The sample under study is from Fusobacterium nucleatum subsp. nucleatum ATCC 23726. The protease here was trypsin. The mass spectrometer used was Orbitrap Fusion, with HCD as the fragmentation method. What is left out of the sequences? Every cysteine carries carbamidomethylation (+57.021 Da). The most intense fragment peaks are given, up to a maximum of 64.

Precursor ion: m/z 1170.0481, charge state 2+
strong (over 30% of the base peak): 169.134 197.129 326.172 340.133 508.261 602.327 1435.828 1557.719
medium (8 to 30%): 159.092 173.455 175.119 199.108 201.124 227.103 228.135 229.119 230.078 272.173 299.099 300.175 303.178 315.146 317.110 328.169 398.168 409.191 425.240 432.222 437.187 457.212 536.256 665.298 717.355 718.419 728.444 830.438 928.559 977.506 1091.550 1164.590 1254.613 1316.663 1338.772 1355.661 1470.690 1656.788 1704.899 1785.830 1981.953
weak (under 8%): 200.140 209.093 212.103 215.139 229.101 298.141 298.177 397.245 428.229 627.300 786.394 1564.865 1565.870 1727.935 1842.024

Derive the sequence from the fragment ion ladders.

The 2+ precursor ion, m/z 1170.0481, has neutral mass 2338.082 Da.

The y-ion series, read from the C-terminus, with a start of 19.018 (water plus a proton):
y1 175.119: +156.101 = R
y2 303.178: +128.059 = Q
y3 432.222: +129.044 = E
y5 602.327: +170.105 = tentatively A + V, or G + L/I, order unknown
y6 717.355: +115.028 = D
y7 830.438: +113.083 = L/I
y8 977.506: +147.068 = F
y9 1091.550: +114.044 = N
y10 1254.613: +163.063 = Y
y11 1355.661: +101.048 = T
y12 1470.690: +115.029 = D
y13 1557.719: +87.029 = S
y14 1656.788: +99.069 = V
y15 1785.830: +129.042 = E
y17 1981.953: +196.123 = tentatively P + V, order unknown
MH+ minus the last y ion: 357.14 = unidentified residues

Putting the steps together: <gap 357.14><gap 196.123>EVSDTYNFLD<gap 170.105>EQR. This is not a full sequence. Any L could be I.

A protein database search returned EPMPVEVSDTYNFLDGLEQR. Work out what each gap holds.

Gap 357.14 -> EPM (357.136)
Gap 196.123 -> PV (196.121)
Gap 170.105 -> GL (170.106)
The whole peptide comes to 2338.079 Da, against 2338.082 measured.

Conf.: 99%
Assignments: 169.13 int PV-CO, 175.12 y1, 197.13 int PV, 199.11 a2, 201.12 int VE-CO, 209.09 b2-H2O, 227.10 b2, 229.10 int PM, 229.12 int VE, 303.18 y2, 326.17 int PVE, 328.17 int MPV, 340.13 b3-H2O, 425.24 int PVEV, 432.22 y3, 437.19 b4-H2O, 457.21 int MPVE, 536.26 b5-H2O, 602.33 y5, 627.30 int PVEVSD, 665.30 b6-H2O, 717.36 y6, 830.44 y7, 977.51 y8, 1091.55 y9, 1254.61 y10, 1355.66 y11, 1470.69 y12, 1557.72 y13, 1656.79 y14, 1785.83 y15, 1981.95 y17